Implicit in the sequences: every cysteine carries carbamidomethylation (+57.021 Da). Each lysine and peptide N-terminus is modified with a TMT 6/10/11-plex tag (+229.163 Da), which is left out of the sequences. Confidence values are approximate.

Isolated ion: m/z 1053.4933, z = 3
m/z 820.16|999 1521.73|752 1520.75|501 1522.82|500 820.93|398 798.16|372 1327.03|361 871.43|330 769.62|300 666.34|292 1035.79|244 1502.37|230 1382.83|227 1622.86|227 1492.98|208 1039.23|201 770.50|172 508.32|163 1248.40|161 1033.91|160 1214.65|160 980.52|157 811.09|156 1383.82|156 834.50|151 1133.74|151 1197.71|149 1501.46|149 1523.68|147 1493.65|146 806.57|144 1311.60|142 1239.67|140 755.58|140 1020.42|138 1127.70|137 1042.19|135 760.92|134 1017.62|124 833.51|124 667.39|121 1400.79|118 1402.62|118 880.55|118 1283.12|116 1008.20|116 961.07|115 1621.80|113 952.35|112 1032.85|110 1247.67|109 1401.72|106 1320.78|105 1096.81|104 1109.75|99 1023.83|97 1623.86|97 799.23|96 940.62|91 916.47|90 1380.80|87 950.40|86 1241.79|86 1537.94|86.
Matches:
- QTCTLFFSWHTPLACEQATECSVR (0.90)
Modified residues: only the fixed ones | Molecular formula: C134[13C]4H209N36[15N]O42S3 | Calculated mass: 3157.4623 Da | Precursor mass error: -1.3 ppm | Matched intensity: 29% | Bonds covered: 10 of 23 | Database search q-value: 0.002 | Protein match: Cation-independent mannose-6-phosphate receptor (IGF2R, P11717) | Protein's organism: Homo sapiens | Measured neutral mass: 3157.458 Da | Order taken from the database: Q1-L5, P12-A14, C15-E16, Q17-V23
Peaks accounted for:
- 760.92: y13(2+)
- 769.62: b10(2+)
- 820.16: b11(2+)
- 833.51: b5
- 950.40: y8
- 980.52: b6
- 1127.70: b7
- 1197.71: b8-NH3
- 1214.65: b8
- 1239.67: y10
- 1400.79: b9
- 1401.72: b9 iso1
- 1492.98: b23(2+)
- 1520.75: y13
- 1537.94: b10
- 1621.80: y14

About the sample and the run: Taxon: Homo sapiens. For digestion, trypsin was used. The mass spectrometer used was Orbitrap Fusion, with CID as the fragmentation method. Expect fragment mass errors of up to 0.5 m/z.